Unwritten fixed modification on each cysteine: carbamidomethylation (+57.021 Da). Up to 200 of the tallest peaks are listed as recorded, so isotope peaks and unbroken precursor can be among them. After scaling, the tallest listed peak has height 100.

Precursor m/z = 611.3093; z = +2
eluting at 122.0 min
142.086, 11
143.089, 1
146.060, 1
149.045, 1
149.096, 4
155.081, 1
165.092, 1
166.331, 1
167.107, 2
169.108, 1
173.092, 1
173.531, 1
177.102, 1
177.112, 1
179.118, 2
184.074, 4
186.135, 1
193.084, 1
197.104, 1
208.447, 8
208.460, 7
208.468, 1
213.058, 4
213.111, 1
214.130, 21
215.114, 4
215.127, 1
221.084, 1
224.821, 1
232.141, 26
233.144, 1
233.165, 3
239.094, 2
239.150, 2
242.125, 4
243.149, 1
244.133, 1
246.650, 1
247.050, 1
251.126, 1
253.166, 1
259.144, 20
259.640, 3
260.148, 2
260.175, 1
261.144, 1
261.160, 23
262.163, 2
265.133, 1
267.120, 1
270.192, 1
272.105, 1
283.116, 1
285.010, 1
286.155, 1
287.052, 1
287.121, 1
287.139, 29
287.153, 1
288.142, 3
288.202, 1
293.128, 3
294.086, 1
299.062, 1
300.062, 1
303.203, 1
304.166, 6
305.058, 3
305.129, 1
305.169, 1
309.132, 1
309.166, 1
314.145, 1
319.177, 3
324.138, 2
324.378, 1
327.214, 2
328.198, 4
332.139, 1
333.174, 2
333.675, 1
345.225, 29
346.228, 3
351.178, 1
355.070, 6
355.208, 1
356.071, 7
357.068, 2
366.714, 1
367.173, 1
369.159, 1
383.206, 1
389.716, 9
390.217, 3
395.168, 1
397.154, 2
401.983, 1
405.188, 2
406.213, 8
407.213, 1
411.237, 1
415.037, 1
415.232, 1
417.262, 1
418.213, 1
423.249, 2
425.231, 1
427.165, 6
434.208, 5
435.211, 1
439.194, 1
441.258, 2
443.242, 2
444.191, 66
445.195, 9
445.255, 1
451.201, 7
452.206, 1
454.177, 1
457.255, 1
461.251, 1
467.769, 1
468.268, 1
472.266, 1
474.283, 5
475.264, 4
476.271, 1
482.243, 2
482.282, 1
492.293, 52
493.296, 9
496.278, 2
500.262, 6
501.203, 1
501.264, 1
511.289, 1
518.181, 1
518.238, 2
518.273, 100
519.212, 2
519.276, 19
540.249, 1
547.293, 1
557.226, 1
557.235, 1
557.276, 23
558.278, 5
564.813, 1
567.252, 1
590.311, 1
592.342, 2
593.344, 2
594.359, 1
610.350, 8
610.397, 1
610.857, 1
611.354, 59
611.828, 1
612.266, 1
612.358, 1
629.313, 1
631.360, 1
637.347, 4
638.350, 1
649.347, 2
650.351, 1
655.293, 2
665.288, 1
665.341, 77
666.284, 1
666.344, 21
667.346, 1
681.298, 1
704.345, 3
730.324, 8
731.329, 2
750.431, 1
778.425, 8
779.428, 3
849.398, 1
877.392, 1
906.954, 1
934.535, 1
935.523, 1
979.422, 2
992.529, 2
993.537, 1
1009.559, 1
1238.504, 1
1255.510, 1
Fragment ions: 243.149 (y2-H2O), 244.133 (y2-NH3), 251.126 (b4-NH3++), 259.640 (b4++), 261.160 (y2), 262.163 (y2 13C), 405.188 (b3), 500.262 (b4-H2O), 501.264 (b4-H2O 13C), 518.273 (b4), 519.276 (b4 13C)
Assignment: EKM[Oxidation]IWWANK, more likely than not, 75% / anything else, less likely, 25%
Precursor neutral mass: 1220.604 Da

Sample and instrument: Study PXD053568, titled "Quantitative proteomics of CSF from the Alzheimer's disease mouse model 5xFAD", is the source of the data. The specimen is from Mus musculus. The sample: material: cerebrospinal fluid. For digestion, trypsin was used. Setup: Q Exactive HF, HCD.